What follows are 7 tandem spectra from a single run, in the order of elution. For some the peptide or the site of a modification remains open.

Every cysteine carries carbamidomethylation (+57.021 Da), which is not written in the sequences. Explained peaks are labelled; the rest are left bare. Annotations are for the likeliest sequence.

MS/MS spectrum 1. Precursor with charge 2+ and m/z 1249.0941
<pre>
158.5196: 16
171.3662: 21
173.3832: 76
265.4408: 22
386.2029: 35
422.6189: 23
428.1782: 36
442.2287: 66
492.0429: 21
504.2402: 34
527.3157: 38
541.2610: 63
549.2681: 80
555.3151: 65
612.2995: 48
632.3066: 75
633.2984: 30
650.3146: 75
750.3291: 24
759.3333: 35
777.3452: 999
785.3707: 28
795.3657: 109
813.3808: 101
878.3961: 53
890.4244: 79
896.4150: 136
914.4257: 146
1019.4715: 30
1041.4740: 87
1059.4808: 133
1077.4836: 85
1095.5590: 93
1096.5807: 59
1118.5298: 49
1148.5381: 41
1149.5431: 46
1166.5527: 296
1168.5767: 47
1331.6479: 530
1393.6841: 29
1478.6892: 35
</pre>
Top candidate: no peptide assigned

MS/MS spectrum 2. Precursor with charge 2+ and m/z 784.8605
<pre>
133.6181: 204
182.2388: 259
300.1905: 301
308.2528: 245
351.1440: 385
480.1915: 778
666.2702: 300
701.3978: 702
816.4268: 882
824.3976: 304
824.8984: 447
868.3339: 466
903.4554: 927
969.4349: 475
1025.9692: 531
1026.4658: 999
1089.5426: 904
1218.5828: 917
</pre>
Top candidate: no peptide assigned

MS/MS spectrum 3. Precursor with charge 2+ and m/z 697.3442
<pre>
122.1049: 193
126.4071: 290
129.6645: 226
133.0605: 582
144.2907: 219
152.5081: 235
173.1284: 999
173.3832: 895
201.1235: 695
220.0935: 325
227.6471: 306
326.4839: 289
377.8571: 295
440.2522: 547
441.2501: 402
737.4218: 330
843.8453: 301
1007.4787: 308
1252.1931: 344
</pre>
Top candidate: unidentified

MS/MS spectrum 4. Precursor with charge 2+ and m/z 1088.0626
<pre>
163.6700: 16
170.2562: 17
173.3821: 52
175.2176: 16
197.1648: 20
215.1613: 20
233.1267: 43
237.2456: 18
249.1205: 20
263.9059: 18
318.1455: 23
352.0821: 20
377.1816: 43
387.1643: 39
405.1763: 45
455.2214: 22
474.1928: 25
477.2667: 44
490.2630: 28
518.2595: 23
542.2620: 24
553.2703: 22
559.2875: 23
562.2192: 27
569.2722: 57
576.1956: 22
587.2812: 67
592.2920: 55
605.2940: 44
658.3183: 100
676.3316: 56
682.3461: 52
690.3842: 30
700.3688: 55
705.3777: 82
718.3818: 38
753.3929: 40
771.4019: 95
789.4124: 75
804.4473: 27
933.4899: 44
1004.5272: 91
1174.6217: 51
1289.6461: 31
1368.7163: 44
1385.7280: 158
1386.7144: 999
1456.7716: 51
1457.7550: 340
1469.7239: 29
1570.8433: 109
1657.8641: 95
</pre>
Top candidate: no confident match
A peptide near this m/z would explain some peaks: LSGPYSLAPNAVAEVIDTQTK [z=2] - 477.2667: y4 | 518.2595: b5 | 592.2920: y5 | 605.2940: b6 | 705.3777: y6 | 718.3818: b7 | 789.4124: b8 | 804.4473: y7 | 933.4899: y8 | 1004.5272: y9 | 1385.7280: y13 | 1456.7716: y14

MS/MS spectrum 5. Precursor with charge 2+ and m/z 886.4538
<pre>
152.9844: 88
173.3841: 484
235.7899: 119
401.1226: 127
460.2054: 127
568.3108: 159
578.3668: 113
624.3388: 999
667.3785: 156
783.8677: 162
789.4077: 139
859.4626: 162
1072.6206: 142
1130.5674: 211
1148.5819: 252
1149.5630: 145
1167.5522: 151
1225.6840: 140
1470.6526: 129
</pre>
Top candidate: unassigned

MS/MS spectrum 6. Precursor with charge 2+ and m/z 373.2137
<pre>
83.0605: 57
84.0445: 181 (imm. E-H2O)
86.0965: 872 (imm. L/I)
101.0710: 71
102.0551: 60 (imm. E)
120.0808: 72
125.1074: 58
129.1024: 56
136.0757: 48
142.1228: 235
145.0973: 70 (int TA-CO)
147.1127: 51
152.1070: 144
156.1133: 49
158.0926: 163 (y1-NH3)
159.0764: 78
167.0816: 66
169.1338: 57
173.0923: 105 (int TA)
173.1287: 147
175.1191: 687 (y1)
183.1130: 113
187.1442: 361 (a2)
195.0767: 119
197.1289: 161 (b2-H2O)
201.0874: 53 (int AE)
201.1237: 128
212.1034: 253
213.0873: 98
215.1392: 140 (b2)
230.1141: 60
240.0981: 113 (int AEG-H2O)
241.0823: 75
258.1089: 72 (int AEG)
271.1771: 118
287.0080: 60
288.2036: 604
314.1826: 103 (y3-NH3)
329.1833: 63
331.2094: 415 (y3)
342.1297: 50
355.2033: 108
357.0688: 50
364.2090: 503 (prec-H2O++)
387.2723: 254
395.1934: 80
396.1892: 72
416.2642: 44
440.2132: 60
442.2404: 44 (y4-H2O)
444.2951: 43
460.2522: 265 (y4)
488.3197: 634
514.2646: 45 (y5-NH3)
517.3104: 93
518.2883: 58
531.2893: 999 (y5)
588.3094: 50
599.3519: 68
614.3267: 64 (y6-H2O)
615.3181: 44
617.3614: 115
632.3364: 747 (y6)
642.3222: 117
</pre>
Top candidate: LTAEGVR (0.90)
Elemental formula: C31H56N10O11
Matched intensity: 56%
Bond coverage: 5 of 6

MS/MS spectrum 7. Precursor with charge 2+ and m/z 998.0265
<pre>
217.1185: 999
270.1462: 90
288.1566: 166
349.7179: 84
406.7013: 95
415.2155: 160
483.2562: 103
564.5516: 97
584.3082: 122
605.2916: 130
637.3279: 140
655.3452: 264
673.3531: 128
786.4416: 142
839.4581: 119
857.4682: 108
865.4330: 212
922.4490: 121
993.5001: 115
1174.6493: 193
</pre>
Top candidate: unknown

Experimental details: Species sampled: Ferrimicrobium acidiphilum DSM 19497. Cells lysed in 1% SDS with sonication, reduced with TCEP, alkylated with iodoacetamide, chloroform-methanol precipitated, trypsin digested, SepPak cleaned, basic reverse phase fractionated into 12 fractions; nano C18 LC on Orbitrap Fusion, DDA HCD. Sample details: strain: DSM 19497; material: cells. For digestion, trypsin was used. Mass spectrometer: Orbitrap Fusion. Fragmentation method: HCD.